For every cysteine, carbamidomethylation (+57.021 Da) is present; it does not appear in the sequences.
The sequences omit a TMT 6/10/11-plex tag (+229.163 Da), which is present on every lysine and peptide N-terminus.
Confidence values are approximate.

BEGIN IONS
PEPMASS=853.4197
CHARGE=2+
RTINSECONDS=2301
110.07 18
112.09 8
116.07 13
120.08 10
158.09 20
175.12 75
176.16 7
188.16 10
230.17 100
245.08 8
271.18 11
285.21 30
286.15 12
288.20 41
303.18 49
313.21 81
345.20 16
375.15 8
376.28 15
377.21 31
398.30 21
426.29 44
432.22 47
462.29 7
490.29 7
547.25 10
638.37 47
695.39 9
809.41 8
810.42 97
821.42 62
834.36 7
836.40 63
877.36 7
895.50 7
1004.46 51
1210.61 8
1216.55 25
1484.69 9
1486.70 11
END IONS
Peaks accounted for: 175.12 is y1+, 303.18 is y2+, 432.22 is y3+, 547.25 is y4+, 834.36 is y7+, 1004.46 is y9+, 1216.55 is y11+, 377.21 is b1+, 490.29 is b2+, 158.09 is y1-NH3+, 286.15 is y2-NH3+, 426.29 is b2-CH4SO+, 638.37 is b4-CH4SO+, 695.39 is b5-CH4SO+, 895.50 is b7-CH4SO+, 1210.61 is b10-CH4SO+, 462.29 is a2+, 821.42 is parent-CH4SO++, 112.09 is immonium R-NH3, 230.17 is tag ion
ID: M[Oxidation]LPDGLSAEDEQR
Assignment confidence: near certain
Molecular formula: C67[13C]4H117N18[15N]O27S
Calculated mass: 1704.8192 Da
Explained intensity: 56%
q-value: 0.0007
From protein: Mitochondrial coenzyme A diphosphatase NUDT8 (Nudt8, Q9CR24)
Organism: Mus musculus
Observed mass: 1704.825 Da
Order not fixed by the main ion series: P3-D4, G5-L6, S7-E9

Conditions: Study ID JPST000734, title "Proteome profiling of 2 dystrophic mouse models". The sample was taken from Mus musculus. The sample: strain: C57BL/6 background; material: tibialis anterior muscle; health: mixed: healthy and Duchenne muscular dystrophy models; multiplexed genotypes: wild type, mdx, mdx52 (3 mice each); fraction: IEF fraction 07. Proteolytic enzyme: trypsin. Acquisition details: instrument Q Exactive, fragmentation HCD.